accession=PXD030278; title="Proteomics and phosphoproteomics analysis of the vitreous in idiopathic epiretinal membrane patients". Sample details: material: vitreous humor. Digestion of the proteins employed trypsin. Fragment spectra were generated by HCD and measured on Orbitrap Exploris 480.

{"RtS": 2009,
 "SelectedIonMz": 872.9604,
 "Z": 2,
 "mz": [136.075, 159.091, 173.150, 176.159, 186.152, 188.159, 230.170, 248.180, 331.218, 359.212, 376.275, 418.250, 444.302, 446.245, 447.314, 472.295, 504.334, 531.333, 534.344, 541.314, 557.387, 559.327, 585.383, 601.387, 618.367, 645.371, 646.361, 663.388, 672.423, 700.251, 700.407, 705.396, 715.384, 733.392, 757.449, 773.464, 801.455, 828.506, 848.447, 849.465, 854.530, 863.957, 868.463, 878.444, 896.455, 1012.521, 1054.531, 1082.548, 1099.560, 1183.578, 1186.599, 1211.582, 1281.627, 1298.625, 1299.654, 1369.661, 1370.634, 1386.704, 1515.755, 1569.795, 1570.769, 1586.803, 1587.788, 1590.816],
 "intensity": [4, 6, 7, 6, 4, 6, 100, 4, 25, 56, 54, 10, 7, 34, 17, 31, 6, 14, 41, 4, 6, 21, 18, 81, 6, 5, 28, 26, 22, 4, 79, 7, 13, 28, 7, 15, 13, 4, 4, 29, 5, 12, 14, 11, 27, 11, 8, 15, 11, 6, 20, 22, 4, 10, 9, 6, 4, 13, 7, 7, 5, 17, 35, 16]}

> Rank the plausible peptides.
[TMT6plex]-ESLSSYWESAK[TMT6plex], high

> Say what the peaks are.
y1 376.275 | y2 447.314 | y3 534.344 | y4 663.388 | y5 849.465 | y6 1012.521 | y7 1099.560 | y8 1186.599 | y10 1386.704 | b1 359.212 | b2 446.245 | b3 559.327 | b4 646.361 | b5 733.392 | b6 896.455 | b7 1082.548 | b8 1211.582 | b9 1298.625 | b10 1369.661 | y4-H2O 645.371 | b3-H2O 541.314 | b5-H2O 715.384 | b6-H2O 878.444 | a1 331.218 | a2 418.250 | a3 531.333 | a4 618.367 | a5 705.396 | a6 868.463 | a8 1183.578 | parent-H2O++ 863.957 | imm Y 136.075 | imm W 159.091 | whole tag 230.170

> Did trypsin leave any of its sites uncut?
Zero.

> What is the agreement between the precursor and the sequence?
Theory gives m/z 872.9615; the error is then -1.3 ppm.